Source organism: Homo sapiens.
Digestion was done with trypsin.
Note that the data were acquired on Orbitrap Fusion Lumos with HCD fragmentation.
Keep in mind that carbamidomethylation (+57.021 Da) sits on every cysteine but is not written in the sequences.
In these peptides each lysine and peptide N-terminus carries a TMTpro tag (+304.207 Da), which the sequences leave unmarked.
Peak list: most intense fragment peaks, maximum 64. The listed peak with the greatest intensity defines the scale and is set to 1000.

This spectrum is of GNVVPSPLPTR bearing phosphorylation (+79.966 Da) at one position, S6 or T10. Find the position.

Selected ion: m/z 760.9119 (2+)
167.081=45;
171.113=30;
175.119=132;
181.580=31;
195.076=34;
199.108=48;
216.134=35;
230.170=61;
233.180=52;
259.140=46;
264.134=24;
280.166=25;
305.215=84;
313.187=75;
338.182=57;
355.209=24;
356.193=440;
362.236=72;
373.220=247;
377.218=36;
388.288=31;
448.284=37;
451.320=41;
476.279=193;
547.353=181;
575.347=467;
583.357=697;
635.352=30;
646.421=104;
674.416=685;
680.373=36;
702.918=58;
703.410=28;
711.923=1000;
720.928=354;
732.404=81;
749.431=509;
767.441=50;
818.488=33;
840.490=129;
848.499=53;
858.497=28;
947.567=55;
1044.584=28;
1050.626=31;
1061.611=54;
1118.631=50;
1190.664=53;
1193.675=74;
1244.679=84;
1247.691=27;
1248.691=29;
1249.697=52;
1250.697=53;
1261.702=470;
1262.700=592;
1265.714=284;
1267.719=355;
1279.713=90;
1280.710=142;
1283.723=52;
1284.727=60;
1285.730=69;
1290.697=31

ion(s): y3 at 373.220 and y5 at 583.357 | fits: S6 | does not fit: T10. The modification sits at S6, so the peptide is GNVVPS[Phospho]PLPTR.

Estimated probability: 99%
Fragment matches: precursor-H3PO4^2 = 711.923 | y5 = 583.357 | b4 = 674.416 | y7-H3PO4 = 749.431 | b3 = 575.347 | y3-NH3 = 356.193 | y3 = 373.220 | b2 = 476.279 | a3 = 547.353 | y1 = 175.119 | b6-H3PO4 = 840.490 | a4 = 646.421 | tag ion = 305.215 | int(NVV) = 313.187 | b1 = 362.236 | y9-H3PO4 = 947.567 | y10-H3PO4 = 1061.611 | y8-H3PO4 = 848.499 | int(PT) = 199.108 | y2-NH3 = 259.140 | a2 = 448.284 | b8-H3PO4 = 1050.626 | int(PT-CO) = 171.113 | y3-H2O = 355.209